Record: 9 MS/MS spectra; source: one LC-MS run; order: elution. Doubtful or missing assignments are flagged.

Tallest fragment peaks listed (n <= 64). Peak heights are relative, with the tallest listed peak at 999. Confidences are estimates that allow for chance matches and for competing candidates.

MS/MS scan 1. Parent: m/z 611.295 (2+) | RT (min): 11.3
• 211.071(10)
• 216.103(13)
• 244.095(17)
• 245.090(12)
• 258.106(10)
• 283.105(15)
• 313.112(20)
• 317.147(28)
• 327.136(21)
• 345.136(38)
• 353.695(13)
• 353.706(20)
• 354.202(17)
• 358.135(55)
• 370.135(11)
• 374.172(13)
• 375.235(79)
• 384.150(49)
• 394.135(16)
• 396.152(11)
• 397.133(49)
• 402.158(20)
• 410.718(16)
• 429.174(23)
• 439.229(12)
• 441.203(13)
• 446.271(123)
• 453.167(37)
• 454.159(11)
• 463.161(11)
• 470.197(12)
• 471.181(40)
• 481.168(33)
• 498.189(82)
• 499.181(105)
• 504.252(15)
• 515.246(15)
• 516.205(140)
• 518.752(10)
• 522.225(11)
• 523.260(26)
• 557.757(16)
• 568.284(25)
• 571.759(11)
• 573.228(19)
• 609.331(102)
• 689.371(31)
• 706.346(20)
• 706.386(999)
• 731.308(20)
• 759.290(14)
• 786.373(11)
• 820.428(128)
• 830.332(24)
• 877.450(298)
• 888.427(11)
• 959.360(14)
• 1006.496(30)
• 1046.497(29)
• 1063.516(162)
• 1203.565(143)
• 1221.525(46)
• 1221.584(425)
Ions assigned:
706.386 y6
1221.584 precursor
877.450 y8
1063.516 y10
516.205 b6
820.428 y7
446.271 y4
499.181 b6-NH3
609.331 y5
498.189 b6-H2O
375.235 y3
358.135 int(GEGN)
384.150 b5-H2O
345.136 b4
689.371 y6-NH3
1006.496 y9
1046.497 y10-NH3
317.147 a4
523.260 y10-H2O(2+)
830.332 b9-NH3
402.158 b5
410.718 y7(2+)
759.290 b8-NH3
353.695 y6(2+)
439.229 y8(2+)
258.106 int(AGE)
Potential peptides:
1) SAGEGNPYASIR, probability 0.99
Mods: none | Matched intensity: 79% | Species: Akkermansia muciniphila

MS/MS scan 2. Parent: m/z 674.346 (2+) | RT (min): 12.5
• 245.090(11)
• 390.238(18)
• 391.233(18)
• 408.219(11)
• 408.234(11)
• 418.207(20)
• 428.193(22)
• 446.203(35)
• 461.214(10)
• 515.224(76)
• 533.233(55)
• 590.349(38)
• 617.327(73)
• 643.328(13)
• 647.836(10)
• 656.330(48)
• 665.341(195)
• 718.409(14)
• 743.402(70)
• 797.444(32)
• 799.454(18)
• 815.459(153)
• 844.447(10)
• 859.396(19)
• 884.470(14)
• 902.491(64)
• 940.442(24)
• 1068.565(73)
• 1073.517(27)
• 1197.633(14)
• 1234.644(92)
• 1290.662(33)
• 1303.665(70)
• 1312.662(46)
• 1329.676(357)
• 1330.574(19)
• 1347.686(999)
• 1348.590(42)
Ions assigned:
1347.686 precursor
665.341 precursor-H2O(2+)
815.459 y8
515.224 b6-H2O
617.327 y12(2+)
1068.565 y11-H2O
902.491 y9
533.233 b6
590.349 y6
446.203 b5
1290.662 y13
797.444 y8-H2O
940.442 b10-H2O
428.193 b5-H2O
418.207 a5
859.396 b9
390.238 y4
718.409 y7
884.470 y9-H2O
408.234 y8(2+)
Potential peptides:
1) GGFT[Dehydrated]TSPQTVSGVK, probability 0.45
2) GGFTT[Dehydrated]SPQTVSGVK, probability 0.45
These differ only in where the modification sits.
Species: Akkermansia muciniphila

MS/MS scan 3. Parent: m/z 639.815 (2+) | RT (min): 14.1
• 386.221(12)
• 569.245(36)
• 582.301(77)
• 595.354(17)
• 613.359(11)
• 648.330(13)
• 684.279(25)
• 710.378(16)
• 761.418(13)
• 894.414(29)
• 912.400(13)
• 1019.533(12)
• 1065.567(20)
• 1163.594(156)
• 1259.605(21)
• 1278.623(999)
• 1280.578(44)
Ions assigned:
1278.623 precursor
1163.594 y9
582.301 y9(2+)
569.245 y4
894.414 y7
684.279 y5
595.354 b5
710.378 b6
Potential peptides:
1) DLRPLN[Deamidated]SC[Carbamidomethyl]FR, probability 0.90
Mods: deamidation on N6 and carbamidomethylation on C8 | Matched intensity: 90% | Species: Akkermansia muciniphila

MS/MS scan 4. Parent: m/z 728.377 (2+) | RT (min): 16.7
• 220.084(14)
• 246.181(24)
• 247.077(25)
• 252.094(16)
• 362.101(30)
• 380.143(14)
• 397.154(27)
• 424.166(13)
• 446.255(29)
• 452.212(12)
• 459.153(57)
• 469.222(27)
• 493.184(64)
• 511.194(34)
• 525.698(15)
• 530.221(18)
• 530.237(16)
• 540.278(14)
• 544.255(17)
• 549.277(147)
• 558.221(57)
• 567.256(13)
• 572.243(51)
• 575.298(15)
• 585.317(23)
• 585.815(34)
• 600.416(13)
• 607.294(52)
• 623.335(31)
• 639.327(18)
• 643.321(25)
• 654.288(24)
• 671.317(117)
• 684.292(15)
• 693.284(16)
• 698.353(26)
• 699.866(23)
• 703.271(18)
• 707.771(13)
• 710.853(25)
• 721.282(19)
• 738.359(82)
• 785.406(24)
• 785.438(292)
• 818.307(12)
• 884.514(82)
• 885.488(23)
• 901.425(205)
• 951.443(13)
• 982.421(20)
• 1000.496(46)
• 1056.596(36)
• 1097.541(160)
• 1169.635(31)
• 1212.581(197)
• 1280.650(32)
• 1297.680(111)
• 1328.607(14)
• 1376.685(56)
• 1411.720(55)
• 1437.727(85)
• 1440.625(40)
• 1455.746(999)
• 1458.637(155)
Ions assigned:
1455.746 precursor
785.438 y7
671.317 b7
1297.680 y12
884.514 y8
572.243 b6
585.815 y11(2+) isotope
1280.650 y12-NH3
1169.635 y11
446.255 y4
643.321 a7
654.288 b7-NH3
246.181 y2
585.317 y11(2+)
699.866 y13(2+)
544.255 a6
575.298 y5
Potential peptides:
1) GTQMT[Dehydrated]AVPIEEAVK, probability 0.35
2) GT[Dehydrated]QMTAVPIEEAVK, probability 0.05
3) other, probability 0.60
These differ only in where the modification sits.

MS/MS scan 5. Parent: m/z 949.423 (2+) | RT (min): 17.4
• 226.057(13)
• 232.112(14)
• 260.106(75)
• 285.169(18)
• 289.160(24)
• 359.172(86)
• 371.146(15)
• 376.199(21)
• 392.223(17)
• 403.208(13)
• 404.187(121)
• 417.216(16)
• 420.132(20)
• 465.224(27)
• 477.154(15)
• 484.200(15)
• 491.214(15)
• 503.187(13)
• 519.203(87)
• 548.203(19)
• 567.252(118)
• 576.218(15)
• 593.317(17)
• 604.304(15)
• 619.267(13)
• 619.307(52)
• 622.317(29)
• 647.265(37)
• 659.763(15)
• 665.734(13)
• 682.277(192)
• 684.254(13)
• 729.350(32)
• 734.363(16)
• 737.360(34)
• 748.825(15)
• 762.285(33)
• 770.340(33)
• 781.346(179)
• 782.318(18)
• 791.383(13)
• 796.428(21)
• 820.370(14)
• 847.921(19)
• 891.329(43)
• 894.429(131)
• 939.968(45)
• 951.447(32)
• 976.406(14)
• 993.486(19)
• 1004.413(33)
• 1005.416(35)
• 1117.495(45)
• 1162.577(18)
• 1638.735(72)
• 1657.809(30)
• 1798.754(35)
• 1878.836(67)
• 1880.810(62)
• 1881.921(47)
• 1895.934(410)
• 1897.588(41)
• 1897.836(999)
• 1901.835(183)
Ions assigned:
1897.836 precursor
682.277 y5
781.346 y6
894.429 y7
404.187 y3
567.252 y4
519.203 b4
359.172 b3
260.106 b2
1638.735 y14
1117.495 b10
891.329 b8
647.265 b6
1005.416 b9 isotope
1798.754 y15
762.285 b7
1004.413 b9
770.340 y13(2+)
289.160 y2
420.132 int(C[Carbamidomethyl]VC[Carbamidomethyl])
576.218 b5
477.154 int(C[Carbamidomethyl]VC[Carbamidomethyl]G)
232.112 a2
619.267 a6
Potential peptides:
1) VC[Carbamidomethyl]VC[Carbamidomethyl]GADEIIVDYN[Deamidated]NR, probability 0.90
2) VC[Carbamidomethyl]VC[Carbamidomethyl]GADEIIVDYNN[Deamidated]R, probability 0.05
These differ only in where the modification sits.
Mods: carbamidomethylation on C2, carbamidomethylation on C4 and deamidation on N14 | Matched intensity: 62% | Species: Akkermansia muciniphila

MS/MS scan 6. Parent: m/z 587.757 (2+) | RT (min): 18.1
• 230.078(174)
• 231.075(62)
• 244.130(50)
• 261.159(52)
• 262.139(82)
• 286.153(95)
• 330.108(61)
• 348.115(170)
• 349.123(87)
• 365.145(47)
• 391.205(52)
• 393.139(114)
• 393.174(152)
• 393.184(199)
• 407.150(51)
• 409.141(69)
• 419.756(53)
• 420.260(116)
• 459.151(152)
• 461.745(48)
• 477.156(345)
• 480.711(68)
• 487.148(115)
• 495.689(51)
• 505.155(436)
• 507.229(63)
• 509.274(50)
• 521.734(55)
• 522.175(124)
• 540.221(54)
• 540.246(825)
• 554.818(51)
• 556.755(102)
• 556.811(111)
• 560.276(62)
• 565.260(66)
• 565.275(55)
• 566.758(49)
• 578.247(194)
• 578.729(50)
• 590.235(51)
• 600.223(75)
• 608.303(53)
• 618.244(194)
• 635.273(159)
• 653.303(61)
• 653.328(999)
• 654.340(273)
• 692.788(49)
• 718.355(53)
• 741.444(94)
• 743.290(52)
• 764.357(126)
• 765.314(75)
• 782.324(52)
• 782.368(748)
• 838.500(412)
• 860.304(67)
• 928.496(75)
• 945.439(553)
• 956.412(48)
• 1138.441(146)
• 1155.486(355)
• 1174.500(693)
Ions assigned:
653.328 y5
540.246 y4
782.368 y6
1174.500 precursor
945.439 y7
505.155 b4-NH3
393.184 y3
618.244 b5-NH3
230.078 b2
635.273 b5
764.357 y6-H2O
522.175 b4
393.139 b3
262.139 y2
765.314 b6-NH3
507.229 int(LFMD)
521.734 y8-H2O(2+)
261.159 int(LF)
782.324 b6
244.130 y2-H2O
365.145 a3
Potential peptides:
1) NN[Deamidated]YELFMDK, probability 0.75
2) N[Deamidated]NYELFMDK, probability 0.25
These differ only in where the modification sits.
Species: Akkermansia muciniphila

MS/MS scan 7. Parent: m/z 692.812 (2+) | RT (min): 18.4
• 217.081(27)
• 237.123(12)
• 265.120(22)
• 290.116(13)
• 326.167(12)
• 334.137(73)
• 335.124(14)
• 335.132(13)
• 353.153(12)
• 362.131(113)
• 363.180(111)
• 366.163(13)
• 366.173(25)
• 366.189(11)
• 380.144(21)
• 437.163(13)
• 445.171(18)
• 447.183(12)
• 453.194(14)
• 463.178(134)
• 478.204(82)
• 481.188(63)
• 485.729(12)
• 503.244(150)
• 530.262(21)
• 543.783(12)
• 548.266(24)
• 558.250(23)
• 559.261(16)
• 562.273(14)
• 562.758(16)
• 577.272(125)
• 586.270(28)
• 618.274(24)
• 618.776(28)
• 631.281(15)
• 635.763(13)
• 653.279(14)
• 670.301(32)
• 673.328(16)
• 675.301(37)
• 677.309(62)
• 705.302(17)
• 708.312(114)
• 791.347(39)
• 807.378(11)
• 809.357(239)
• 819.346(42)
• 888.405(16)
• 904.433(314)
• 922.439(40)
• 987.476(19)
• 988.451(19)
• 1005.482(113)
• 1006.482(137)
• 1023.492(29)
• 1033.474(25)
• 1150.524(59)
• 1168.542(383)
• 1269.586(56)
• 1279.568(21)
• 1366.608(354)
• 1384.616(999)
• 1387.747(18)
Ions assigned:
1384.616 precursor
1168.542 y10
904.433 y8-H2O
809.357 y7
503.244 y9(2+)
1006.482 y9 isotope
463.178 b4
577.272 y5
708.312 y6
1005.482 y9
362.131 b3-H2O
363.180 y3
478.204 y4
677.309 b6
1150.524 y10-H2O
1269.586 y11
922.439 y8
791.347 y7-H2O
217.081 b2
558.250 b5-H2O
380.144 b3
987.476 y9-H2O
988.451 y9-NH3
445.171 b4-H2O
559.261 y5-H2O
Potential peptides:
1) DTYT[Dehydrated]LTMVDGMR, probability 0.85
2) other, probability 0.15
Mods: dehydration on T4 | Matched intensity: 75% | Species: Akkermansia muciniphila

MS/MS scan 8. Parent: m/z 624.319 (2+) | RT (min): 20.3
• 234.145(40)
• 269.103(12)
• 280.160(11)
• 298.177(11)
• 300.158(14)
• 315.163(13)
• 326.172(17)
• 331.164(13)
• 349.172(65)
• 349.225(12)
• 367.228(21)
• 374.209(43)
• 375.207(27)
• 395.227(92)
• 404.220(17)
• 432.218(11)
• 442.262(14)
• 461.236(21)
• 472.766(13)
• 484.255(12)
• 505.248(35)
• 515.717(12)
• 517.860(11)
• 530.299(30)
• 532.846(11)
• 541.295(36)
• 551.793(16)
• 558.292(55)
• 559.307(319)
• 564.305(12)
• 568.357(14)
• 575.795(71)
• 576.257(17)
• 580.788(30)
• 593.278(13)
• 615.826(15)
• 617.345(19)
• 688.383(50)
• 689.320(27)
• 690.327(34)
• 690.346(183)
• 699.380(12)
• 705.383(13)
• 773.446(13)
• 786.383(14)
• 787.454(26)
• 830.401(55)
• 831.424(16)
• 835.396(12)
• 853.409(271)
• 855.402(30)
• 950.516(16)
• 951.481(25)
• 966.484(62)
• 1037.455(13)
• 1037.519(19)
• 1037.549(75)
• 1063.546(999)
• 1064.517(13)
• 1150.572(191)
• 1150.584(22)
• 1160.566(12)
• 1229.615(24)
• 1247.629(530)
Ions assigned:
1063.546 y9
1247.629 precursor
559.307 y5
853.409 y7
690.346 y6
395.227 b4
575.795 y10(2+)
349.172 y3
966.484 y8
558.292 b5
374.209 int(PIY)
234.145 y2
541.295 y5-H2O
505.248 int(PIYM)
530.299 a5
1150.584 y10
461.236 int(SPIY)
326.172 int(PID)
786.383 b7
331.164 y3-H2O
835.396 y7-H2O
298.177 int(SPI)
280.160 y5(2+)
Potential peptides:
1) PSPIYMPIDSK, probability 0.99
Mods: none | Matched intensity: 75% | Species: Akkermansia muciniphila

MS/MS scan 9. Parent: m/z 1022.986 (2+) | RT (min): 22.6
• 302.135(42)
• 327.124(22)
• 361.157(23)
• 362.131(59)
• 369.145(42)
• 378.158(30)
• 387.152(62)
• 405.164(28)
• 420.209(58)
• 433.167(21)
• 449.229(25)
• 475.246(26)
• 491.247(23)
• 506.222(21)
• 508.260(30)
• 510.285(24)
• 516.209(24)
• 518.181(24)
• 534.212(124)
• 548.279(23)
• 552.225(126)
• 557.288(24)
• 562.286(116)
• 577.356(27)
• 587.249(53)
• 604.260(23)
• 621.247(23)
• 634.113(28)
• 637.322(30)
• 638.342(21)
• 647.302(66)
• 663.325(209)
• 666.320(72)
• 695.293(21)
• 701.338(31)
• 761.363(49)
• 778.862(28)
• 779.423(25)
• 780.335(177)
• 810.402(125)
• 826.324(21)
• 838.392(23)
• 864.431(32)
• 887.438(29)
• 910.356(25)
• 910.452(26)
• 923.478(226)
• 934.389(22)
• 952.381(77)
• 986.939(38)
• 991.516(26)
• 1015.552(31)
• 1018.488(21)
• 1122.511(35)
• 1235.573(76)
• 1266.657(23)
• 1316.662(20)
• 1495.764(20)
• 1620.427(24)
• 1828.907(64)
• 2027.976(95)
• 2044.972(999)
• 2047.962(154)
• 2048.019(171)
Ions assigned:
2044.972 precursor
923.478 y9
663.325 y7
780.335 b7
552.225 b5
810.402 y8
534.212 b5-H2O
562.286 y6
952.381 b9
1235.573 b12
647.302 b6-H2O
1828.907 y18
387.152 b4-H2O
420.209 y4
1122.511 b11
864.431 y17(2+)
405.164 b4
491.247 y5
934.389 b9-H2O
Potential peptides:
1) TDTSFLN[Deamidated]GDAVIFTAAEGSK, probability 0.98
Mods: deamidation on N7 | Matched intensity: 62% | Species: Akkermansia muciniphila

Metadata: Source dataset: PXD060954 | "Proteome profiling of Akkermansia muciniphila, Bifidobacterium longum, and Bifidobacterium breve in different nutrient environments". Sample species: Akkermansia muciniphila ATCC BAA-835. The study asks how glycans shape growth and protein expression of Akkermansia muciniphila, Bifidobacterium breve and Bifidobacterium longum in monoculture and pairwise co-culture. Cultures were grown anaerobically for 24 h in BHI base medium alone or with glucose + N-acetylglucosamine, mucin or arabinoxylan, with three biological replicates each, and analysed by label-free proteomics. Experimental condition: strain: ATCC BAA-835; treatment: monoculture; medium: BHI base medium; material: cell pellet; time: 24 h. The peptides result from digestion with trypsin. The peptides were measured on timsTOF Pro.